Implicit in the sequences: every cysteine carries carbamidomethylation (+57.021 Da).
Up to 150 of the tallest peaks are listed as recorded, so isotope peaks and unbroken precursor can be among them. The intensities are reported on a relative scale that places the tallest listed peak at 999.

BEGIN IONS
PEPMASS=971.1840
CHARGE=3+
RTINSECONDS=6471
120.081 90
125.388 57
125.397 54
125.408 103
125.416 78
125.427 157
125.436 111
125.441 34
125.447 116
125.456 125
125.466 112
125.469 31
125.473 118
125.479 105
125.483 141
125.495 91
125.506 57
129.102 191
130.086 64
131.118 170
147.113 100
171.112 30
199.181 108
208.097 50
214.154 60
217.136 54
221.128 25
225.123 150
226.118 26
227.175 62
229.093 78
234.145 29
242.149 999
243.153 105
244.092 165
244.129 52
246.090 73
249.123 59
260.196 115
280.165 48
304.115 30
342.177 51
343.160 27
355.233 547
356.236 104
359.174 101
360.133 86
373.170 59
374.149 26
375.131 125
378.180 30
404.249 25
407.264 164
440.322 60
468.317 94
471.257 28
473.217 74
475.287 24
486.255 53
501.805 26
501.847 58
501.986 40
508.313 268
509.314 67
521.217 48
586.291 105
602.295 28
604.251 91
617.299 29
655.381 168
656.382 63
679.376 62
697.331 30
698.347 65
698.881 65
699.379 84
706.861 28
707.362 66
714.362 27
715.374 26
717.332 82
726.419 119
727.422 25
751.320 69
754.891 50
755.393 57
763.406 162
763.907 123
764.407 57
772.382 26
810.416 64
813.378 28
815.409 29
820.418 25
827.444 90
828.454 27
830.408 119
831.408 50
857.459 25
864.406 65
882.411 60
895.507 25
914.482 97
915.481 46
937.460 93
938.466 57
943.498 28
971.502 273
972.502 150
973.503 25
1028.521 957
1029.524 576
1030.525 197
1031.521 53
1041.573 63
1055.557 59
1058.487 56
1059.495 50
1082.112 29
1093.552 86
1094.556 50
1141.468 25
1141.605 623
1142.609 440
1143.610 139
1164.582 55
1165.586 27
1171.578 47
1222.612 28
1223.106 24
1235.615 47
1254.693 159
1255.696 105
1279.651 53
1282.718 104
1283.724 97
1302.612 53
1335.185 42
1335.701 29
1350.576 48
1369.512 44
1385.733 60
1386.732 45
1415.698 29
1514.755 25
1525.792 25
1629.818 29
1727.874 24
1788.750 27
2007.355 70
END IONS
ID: IQLINNMLDKVNEMIIGGGMAFTFLK isolated at M+1 (high, 90%)
Mods: none; Share of listed intensity explained: 66%; Bond coverage: 21 of 25; From protein: Phosphoglycerate kinase 1 (PGK1, P00558); Residues: 221-246; Precursor neutral mass: 2910.530 Da (M+1 peak); Order taken from the database: I1-Q2, N5-M7, L8-D9
Annotated peaks: 120.081 -> immonium F | 129.102 -> y1-H2O | 130.086 -> y1-NH3 | 147.113 -> y1 | 171.112 -> int. IG | 199.181 -> int. LI-CO | 214.154 -> a2 | 221.128 -> int. FT-CO | 225.123 -> b2-NH3 | 227.175 -> int. LI | 229.093 -> int. NN | 242.149 -> b2 | 243.153 -> b2 M+1 | 244.092 -> int. NE | 244.129 -> int. DK | 246.090 -> int. NM | 249.123 -> int. FT | 260.196 -> y2 | 342.177 -> int. INN | 343.160 -> int. VNE | 355.233 -> b3 | 356.236 -> b3 M+1 | 359.174 -> int. NML | 360.133 -> int. NNM | 375.131 -> int. NEM | 407.264 -> y3 | 440.322 -> a4 | 468.317 -> b4 | 471.257 -> int. KVNE | 473.217 -> int. INNM | 486.255 -> y9 2+ | 508.313 -> y4 | 509.314 -> y4 M+1 | 655.381 -> y5 | 656.382 -> y5 M+1 | 679.376 -> b6-NH3 | 698.881 -> b12 2+ | 699.379 -> b12 2+ M+1 | 726.419 -> y6 | 727.422 -> y6 M+1 | 754.891 -> b13-NH3 2+ | 755.393 -> b13-NH3 2+ M+1 | 763.406 -> b13 2+ | 763.907 -> b13 2+ M+1 | 764.407 -> b13 2+ M+2 | 810.416 -> b7-NH3 | 820.418 -> b14-NH3 2+ | 827.444 -> b7 | 828.454 -> b7 M+1 | 857.459 -> y7 | 914.482 -> y8 | 915.481 -> y8 M+1 | 1028.521 -> y10 | 1029.524 -> y10 M+1 | 1030.525 -> y10 M+2 | 1031.521 -> y10 M+3 | 1055.557 -> b9 | 1141.605 -> y11 | 1142.609 -> y11 M+1 | 1143.610 -> y11 M+2 | 1254.693 -> y12 | 1255.696 -> y12 M+1 | 1282.718 -> b11 | 1283.724 -> b11 M+1 | 1335.185 -> y24 2+ | 1385.733 -> y13 | 1386.732 -> y13 M+1 | 1525.792 -> b13 | 1727.874 -> y16

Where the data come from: This one is from Homo sapiens. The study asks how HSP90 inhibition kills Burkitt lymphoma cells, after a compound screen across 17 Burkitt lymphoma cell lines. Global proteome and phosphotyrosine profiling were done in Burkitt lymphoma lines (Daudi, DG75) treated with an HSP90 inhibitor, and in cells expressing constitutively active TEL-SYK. Conditions of this sample: material: Burkitt lymphoma cells; extract: whole proteome; method: Q Exactive LC-MS/MS. Protease for the digest: trypsin. Which fragmentation method? HCD.